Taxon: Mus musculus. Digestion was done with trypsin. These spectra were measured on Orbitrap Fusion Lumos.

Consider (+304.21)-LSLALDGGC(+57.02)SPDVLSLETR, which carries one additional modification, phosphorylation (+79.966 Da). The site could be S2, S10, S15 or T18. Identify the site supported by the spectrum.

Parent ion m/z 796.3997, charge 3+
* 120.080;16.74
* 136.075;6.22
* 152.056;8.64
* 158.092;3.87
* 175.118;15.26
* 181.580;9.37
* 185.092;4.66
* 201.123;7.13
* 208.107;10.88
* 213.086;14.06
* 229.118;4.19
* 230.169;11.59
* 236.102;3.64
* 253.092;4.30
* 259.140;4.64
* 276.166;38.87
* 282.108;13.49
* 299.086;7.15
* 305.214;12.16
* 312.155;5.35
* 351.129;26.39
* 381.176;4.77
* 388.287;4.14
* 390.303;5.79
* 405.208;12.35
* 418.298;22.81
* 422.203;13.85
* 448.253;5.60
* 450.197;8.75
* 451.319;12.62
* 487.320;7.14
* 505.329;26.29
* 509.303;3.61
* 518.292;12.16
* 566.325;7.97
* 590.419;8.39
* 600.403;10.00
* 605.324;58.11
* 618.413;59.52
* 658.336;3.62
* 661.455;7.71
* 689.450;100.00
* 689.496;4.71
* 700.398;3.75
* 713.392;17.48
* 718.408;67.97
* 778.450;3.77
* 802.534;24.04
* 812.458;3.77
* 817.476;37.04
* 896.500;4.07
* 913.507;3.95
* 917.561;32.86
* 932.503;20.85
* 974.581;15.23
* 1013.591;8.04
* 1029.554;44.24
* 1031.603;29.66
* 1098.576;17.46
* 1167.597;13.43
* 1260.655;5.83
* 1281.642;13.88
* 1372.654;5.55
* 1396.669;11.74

A modification at S10 accounts for y5 at 605.324, y6 at 718.408 and y9 at 1029.554, whereas one at S15 does not. Agreement with b3 at 618.413, b4 at 689.450 and b6 at 917.561 is found for S10 but not for S2. The observation of y5 at 605.324, y6 at 718.408 and y9 at 1029.554 is consistent with S10 and inconsistent with T18. S10 is the site: (+304.21)-LSLALDGGC(+57.02)S(+79.97)PDVLSLETR.

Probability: 99%
Explained peaks: b4 689.450; y6 718.408; b3 618.413; y5 605.324; y9 1029.554; y2 276.166; y7 817.476; b6 917.561; b8 1031.603; b2 505.329; b5 802.534; b1 418.298; y8 932.503; y10-H3PO4 1098.576; y1 175.118; b7 974.581; internal PD 213.086; y3 405.208; cleaved tag 305.214; y4 518.292; b3-H2O 600.403; a3 590.419; b8-H2O 1013.591; a4 661.455; b2-H2O 487.320; internal SL 201.123; b10-H3PO4 1260.655; a1 390.303; y13-H3PO4 1372.654; internal PDV 312.155; internal PD-CO 185.092; y2-NH3 259.140; internal LD 229.118; y1-NH3 158.092; y6-H2O 700.398